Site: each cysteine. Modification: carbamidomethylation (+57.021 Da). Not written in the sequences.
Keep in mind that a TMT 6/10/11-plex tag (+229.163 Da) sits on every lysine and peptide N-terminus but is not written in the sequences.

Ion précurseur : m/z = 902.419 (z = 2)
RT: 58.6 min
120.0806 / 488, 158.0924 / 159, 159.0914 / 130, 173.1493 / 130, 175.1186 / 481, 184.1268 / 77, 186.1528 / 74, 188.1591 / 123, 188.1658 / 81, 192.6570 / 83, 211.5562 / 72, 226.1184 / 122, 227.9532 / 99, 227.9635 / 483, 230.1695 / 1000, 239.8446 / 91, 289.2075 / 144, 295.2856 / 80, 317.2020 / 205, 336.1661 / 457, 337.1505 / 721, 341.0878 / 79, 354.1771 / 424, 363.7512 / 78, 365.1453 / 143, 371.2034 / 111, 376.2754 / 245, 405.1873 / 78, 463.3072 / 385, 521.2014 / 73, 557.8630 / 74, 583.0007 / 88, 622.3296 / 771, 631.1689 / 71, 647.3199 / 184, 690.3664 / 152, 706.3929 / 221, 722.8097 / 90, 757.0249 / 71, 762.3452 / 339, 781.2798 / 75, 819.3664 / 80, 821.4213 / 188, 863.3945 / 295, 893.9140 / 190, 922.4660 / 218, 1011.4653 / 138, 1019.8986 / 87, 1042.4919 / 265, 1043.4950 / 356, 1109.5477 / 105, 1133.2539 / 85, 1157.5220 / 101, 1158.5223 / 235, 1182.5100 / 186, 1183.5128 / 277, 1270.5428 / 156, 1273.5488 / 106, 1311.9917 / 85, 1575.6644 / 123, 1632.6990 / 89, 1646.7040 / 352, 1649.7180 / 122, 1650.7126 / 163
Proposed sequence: SSQDDTFGDSFNVR (confidence 0.90)
Modifications: only the fixed ones
Elemental formula: C73[13C]4H115N20[15N]O29
Share of listed intensity explained: 38%
Bond coverage: 6 of 13
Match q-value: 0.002
Protein match: Nuclear pore membrane glycoprotein 210 (Gp210, A1Z6H7)
Residues: 1825-1838
Precursor neutral mass: 1802.823 Da
Fragment matches:
175.1186	y1
622.3296	y5
1042.4919	y9
1157.5220	y10
317.2020	b1
647.3199	b4
762.3452	b5
863.3945	b6
1182.5100	b9
158.0924	y1-NH3
371.2034	y3-NH3
289.2075	a1
893.9140	parent-NH3++
120.0806	immonium F
230.1695	whole tag

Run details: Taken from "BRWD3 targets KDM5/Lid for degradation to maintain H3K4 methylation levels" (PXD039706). The sample material stems from Drosophila melanogaster. Recorded for this sample: material: embryos; time: 18-24 h after egg laying; extract: anti-HA immunoprecipitation; mixed conditions: BRWD3-HA IP and Oregon-R control IP, 3 replicates each. Proteolytic enzyme: trypsin. Instrument = Orbitrap Fusion; fragmentation = HCD.